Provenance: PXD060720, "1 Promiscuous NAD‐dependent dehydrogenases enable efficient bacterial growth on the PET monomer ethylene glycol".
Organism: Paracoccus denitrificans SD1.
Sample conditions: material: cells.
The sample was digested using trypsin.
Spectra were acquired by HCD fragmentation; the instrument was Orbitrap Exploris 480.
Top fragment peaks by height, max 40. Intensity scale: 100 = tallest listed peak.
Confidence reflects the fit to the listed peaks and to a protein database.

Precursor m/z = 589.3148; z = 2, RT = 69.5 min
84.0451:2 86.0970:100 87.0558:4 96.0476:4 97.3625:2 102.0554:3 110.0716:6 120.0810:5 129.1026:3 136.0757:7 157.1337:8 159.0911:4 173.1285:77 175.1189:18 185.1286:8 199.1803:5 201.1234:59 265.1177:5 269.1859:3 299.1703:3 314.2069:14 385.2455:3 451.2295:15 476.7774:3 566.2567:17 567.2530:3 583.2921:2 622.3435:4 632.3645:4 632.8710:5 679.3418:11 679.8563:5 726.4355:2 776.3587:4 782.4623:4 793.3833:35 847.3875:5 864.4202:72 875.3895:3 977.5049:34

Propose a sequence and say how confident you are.
SLIANLDFER
Certainty: confident
Competing matches: -

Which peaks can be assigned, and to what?
m/z 86.0970: imm L/I
m/z 173.1285: a2
m/z 864.4202: y7
m/z 201.1234: b2
m/z 793.3833: y6
m/z 977.5049: y8
m/z 175.1189: y1
m/z 566.2567: y4
m/z 451.2295: y3
m/z 314.2069: b3
m/z 679.3418: y5
m/z 157.1337: internal IA-28
m/z 185.1286: internal IA
m/z 120.0810: imm F
m/z 847.3875: y7-17
m/z 87.0558: imm N
m/z 776.3587: y6-17
m/z 299.1703: internal IAN
m/z 102.0554: imm E
m/z 385.2455: b4
m/z 84.0451: imm E-18

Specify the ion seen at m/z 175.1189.
m/z 175.1189 = y1; the last residue (R), charge 1+.

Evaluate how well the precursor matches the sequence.
Error in ppm: +1.0 (calculated m/z 589.3142).

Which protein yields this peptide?
CDP-glycerol:poly(Glycerophosphate) glycerophosphotransferase (Pden_5027, A1BC43), residues 458 to 467.